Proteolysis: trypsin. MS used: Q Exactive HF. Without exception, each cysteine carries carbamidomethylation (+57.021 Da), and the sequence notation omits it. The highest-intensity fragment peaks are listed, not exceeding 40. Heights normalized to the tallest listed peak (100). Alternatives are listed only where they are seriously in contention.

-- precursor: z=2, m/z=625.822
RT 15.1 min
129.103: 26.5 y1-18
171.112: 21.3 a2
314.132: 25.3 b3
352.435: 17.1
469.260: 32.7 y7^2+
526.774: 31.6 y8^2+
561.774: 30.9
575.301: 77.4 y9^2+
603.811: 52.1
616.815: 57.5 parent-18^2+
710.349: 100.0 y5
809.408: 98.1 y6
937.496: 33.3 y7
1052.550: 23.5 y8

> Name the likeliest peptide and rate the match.
TPDKVYDREK
Reliability: confident
Not ruled out: nothing close

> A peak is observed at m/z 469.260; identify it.
The ion y7^2+ gives the peak at m/z 469.260; it corresponds to the last 7 residues (KVYDREK), charge 2+.

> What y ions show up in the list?
y5, y6, y7, y8 and y9.

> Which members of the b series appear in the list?
b3.